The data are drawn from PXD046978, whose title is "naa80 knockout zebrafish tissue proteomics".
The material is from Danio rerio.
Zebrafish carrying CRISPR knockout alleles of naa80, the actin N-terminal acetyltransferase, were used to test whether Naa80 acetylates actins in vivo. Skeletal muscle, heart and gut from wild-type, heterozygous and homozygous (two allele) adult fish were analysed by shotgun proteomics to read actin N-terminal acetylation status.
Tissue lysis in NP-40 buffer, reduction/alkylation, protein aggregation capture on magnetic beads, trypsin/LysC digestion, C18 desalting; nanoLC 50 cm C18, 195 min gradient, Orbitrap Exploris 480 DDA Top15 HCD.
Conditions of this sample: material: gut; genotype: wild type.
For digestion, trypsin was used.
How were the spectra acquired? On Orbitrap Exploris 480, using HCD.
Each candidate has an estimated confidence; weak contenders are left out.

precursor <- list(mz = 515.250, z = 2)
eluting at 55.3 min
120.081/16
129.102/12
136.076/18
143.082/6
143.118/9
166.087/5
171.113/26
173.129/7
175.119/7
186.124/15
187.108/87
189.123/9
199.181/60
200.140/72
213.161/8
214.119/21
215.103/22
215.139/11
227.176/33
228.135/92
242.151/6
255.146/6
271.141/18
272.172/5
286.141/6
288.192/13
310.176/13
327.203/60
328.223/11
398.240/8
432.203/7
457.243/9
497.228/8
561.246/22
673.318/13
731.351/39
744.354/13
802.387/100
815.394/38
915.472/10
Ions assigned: 310.176 -> y2+ +YK | 457.243 -> y3+ +F | 673.318 -> y5+ +SE | 744.354 -> y6+ +A | 815.394 -> y7+ +A | 215.103 -> b2+ +DV | 286.141 -> b3+ +A | 129.102 -> y1-H2O+ | 187.108 -> a2+ | 242.151 -> int. VAA | 120.081 -> imm(F) | 136.076 -> imm(Y)
Proposed sequence: DVAASEFYK (prob. 0.99)
Calculated monoisotopic mass: 1028.4815 Da
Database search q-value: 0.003
Taxon: Danio rerio
Neutral mass: 1028.485 Da
Cleavage: one end was not made by the enzyme
Residues the ladder does not order: D1-V2, S5-E6, Y8-K9